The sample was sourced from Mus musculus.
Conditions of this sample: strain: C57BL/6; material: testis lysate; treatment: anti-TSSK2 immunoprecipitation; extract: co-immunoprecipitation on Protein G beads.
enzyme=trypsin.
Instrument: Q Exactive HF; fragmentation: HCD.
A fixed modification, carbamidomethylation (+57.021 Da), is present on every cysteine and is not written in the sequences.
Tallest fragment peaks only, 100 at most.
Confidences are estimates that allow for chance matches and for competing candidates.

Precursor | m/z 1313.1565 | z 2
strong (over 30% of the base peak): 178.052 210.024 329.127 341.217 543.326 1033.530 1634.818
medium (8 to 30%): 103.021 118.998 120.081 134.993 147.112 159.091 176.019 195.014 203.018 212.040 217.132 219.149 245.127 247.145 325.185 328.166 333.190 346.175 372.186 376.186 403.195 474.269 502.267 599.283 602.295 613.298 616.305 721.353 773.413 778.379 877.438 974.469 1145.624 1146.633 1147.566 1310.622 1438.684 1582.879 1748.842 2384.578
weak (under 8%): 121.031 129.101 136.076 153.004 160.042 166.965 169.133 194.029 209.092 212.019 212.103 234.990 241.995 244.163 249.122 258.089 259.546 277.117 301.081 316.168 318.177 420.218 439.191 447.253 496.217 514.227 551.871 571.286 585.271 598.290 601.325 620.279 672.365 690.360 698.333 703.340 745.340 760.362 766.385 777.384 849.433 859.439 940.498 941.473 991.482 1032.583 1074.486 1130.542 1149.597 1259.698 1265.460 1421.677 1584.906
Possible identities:
1. VFEPFTGVNPVQYNPYTEPLWK: almost certain, 99%
Mods: none; Molecular formula: C127H177N27O34; Calculated mass: 2624.2951 Da; Protein match: Cytoplasmic dynein 2 heavy chain 1 (Dync2h1, Q45VK7); Organism: Mus musculus
Fragment assignments:
120.081: Imm-F
129.101: y1-H2O
136.076: Imm-Y
147.112: y1
159.091: Imm-W
212.103: internal-NP
217.132: internal-PF-CO
219.149: a2
245.127: internal-PF
247.145: b2
249.122: internal-FT
277.117: internal-FE
316.168: y2-NH3
325.185: internal-PVQ
328.166: internal-PFT-H2O
333.190: y2
346.175: internal-PFT
372.186: internal-TGVN
376.186: b3
403.195: internal-PFTG
543.326: y4
602.295: b5-H2O
616.305: internal-PFTGVN
672.365: y5
703.340: b6-H2O
721.353: b6
760.362: b7-H2O
773.413: y6
778.379: b7
859.439: b8-H2O
877.438: b8
974.469: b9-NH3
991.482: b9
1033.530: y8
1130.542: y9-NH3
1147.566: y9
1310.622: y10
1421.677: y11-NH3
1438.684: y11
1634.818: y13
1748.842: y14